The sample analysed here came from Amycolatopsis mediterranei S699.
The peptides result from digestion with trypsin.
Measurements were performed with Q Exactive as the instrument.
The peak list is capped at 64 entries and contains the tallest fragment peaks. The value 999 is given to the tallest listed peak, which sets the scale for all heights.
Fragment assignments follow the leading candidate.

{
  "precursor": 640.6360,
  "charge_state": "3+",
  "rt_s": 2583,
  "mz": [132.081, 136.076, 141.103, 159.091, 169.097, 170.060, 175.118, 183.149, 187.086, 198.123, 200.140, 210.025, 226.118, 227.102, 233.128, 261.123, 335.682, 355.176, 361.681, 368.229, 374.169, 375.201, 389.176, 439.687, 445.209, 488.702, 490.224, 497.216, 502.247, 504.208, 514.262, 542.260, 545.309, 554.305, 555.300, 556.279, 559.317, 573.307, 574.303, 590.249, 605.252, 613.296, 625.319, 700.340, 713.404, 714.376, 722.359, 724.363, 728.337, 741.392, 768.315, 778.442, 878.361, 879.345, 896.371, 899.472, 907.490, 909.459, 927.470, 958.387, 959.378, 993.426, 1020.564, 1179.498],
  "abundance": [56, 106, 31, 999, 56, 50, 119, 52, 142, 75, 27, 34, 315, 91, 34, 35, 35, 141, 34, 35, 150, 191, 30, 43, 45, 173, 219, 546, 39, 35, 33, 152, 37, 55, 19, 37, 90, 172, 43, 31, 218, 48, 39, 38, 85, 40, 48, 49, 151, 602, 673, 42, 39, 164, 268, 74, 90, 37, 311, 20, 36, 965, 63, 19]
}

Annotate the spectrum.
ion	m/z
y(1) +R	175.12
y(3) +AE	375.20
y(4) +D	490.22
y(5) +D	605.25
y(6) +Y	768.32
y(7) +Q	896.37
y(8) +P	993.43
y(8)++	497.22
y(9) +W	1179.50
y(9)++	590.25
b(2) +KA	200.14
b(5) +PEF	573.31
b(6)++ +P	335.68
b(7) +A	741.39
b(8) +W	927.47
y(7)-H2O	878.36
y(7)-NH3	879.35
y(7)-H2O++	439.69
y(8)-NH3++	488.70
b(5)-NH3	556.28
b(7)-NH3	724.36
b(8)-H2O	909.46
a(5)	545.31
a(8)	899.47
int. AP-CO	141.10
int. AP	169.10
int. PQ-CO	198.12
int. PQ	226.12
int. PE	227.10
int. PAW	355.18
int. PEF	374.17
int. APEF	445.21
int. FPAW	502.25
int. PQYD	504.21
int. PEFPA	542.26
int. PEFPAW	728.34
Y immonium	136.08
W immonium	159.09

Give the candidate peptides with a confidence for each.
KAPEFPAWPQYDDAER
Confidence in the match: confident

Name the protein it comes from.
3-amino-5-hydroxybenzoate synthase (rifK, O52552), residues 5 to 20.

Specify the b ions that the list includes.
b2, b5, b6, b7 and b8.

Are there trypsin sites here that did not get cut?
The enzyme failed to cut after K1, giving a count of 1.

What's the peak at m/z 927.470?
Peak m/z 927.470 -> b(8): the first 8 residues (KAPEFPAW), charge 1+.